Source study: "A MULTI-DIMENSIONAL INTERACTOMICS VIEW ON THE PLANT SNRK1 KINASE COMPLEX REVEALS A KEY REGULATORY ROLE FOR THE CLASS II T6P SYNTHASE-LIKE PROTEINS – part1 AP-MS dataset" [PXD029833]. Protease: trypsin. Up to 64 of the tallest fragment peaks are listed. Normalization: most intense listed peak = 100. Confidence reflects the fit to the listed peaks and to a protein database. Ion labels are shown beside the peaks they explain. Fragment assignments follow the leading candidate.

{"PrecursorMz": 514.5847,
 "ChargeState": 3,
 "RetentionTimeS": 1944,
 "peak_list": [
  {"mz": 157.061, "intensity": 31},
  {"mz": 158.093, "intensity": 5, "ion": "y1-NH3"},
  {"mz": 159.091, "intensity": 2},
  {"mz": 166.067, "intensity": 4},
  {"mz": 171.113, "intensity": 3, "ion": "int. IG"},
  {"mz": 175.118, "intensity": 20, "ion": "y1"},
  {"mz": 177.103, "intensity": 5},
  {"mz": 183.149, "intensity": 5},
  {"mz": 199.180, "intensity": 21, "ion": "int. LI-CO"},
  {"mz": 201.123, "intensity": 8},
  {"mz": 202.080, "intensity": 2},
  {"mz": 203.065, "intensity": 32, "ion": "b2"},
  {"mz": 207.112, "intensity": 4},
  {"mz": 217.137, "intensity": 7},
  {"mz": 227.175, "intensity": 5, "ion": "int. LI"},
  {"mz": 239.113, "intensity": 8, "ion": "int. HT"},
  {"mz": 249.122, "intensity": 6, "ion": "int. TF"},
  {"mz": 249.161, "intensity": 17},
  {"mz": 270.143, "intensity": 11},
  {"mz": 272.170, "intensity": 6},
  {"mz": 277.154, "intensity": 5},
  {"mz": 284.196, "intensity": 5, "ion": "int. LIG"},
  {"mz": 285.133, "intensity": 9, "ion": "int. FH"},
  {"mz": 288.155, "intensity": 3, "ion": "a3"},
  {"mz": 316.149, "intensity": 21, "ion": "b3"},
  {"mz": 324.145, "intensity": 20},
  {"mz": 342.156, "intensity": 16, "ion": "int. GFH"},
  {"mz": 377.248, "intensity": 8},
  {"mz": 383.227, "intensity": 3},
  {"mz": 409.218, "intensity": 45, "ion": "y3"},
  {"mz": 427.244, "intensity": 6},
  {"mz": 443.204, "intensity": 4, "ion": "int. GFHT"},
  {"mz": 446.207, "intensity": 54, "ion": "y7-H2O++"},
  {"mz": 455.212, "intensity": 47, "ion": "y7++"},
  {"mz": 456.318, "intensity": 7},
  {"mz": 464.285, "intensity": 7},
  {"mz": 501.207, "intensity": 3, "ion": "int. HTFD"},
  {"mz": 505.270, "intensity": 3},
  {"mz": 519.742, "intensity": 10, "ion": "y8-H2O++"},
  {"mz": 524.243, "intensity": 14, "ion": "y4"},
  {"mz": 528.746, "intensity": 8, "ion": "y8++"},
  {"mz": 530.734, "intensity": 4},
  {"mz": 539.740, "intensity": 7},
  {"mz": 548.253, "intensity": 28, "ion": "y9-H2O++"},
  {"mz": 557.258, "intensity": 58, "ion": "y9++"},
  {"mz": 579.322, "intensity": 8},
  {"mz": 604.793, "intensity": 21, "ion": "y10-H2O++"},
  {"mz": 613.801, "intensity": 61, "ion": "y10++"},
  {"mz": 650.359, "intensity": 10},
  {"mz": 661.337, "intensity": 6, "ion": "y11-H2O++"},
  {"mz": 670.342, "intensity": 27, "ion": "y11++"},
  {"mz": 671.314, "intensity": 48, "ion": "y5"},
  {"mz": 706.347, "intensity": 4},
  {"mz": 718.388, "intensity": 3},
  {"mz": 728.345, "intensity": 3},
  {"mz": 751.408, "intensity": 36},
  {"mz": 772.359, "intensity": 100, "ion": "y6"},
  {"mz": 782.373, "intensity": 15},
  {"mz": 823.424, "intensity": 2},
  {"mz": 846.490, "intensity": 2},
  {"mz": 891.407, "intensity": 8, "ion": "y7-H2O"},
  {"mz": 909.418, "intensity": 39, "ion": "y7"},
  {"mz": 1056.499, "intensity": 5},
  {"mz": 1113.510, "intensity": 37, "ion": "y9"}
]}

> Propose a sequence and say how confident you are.
SDLIGFHTFDYAR
Conf.: confident
Other possibilities: n/a

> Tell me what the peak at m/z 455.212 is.
The signal at m/z 455.212 is annotated y7++: the last 7 residues (HTFDYAR), charge 2+.

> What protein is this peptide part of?
Alpha,alpha-trehalose-phosphate synthase [UDP-forming] 6 (TPS6, Q94AH8), residues 263 to 275; the same sequence is also encoded elsewhere (other genes: 3).